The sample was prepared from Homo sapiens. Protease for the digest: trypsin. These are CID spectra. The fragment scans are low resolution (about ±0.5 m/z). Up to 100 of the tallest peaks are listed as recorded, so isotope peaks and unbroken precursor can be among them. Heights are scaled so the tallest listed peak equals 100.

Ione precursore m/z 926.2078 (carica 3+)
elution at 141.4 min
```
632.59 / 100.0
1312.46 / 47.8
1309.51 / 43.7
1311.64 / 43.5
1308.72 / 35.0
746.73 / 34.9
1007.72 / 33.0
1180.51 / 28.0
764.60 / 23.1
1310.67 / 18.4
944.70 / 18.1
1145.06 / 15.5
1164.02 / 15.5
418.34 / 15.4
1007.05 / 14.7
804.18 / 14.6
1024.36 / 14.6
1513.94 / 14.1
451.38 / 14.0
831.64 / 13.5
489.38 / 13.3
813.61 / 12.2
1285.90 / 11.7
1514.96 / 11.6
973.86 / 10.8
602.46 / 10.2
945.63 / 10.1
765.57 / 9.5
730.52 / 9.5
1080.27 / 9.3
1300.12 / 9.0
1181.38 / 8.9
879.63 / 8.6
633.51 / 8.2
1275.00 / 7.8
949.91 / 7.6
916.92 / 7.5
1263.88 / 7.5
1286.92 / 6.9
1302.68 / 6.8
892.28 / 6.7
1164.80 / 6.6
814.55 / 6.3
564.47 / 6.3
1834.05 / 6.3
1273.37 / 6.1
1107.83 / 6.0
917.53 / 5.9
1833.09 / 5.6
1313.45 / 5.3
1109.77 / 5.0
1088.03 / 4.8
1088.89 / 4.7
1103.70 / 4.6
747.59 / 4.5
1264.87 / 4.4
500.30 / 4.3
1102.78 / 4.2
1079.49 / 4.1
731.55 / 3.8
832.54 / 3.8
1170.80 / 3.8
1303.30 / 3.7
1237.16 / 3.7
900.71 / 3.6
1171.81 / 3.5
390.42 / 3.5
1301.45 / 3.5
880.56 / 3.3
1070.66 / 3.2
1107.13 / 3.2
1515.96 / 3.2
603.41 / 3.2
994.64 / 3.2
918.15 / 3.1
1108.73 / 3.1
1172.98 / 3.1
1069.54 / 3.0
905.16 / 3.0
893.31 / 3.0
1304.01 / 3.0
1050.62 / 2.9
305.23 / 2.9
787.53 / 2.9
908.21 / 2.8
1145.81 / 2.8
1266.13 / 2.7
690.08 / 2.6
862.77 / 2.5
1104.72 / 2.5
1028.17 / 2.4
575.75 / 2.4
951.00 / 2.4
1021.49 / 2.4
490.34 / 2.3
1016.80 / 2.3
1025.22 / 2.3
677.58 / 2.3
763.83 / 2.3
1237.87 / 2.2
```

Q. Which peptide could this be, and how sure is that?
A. (+304.21)-LALQTIPEDLDLRDDSLLK(+304.21) - secure

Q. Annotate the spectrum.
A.
a1 390.42
b1 418.34
y1 451.38
b2 489.38
b2 iso1 490.34
y2 564.47
b3 602.46
b3 iso1 603.41
y8²⁺ 632.59
y3 677.58
y9²⁺ 690.08
b4 730.52
b4 iso1 731.55
y10²⁺ 746.73
y4 764.60
y4 iso1 765.57
y11²⁺ 804.18
b5-H2O 813.61
b5 831.64
b5 iso1 832.54
y5 879.63
y5 iso1 880.56
b13²⁺ 892.28
b6 944.70
b6 iso1 945.63
y14²⁺ 973.86
y6 994.64
b15²⁺ 1007.05
y15²⁺ 1024.36
b16²⁺ 1050.62
b17²⁺ 1107.13
y17²⁺ 1145.06
b18²⁺ 1164.02
b8 1170.80
y18²⁺ 1180.51
y8 1263.88
y8 iso1 1264.87
b9 1285.90
b9 iso1 1286.92
b11 1513.94
b11 iso1 1514.96
y13 1833.09
y13 iso1 1834.05

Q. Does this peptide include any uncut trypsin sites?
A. The enzyme failed to cut after R13, giving a count of 1.

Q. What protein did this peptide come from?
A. Poly(A) polymerase alpha (PAPOLA, P51003), residues 173 to 191; the same sequence is also encoded elsewhere (other genes: 1).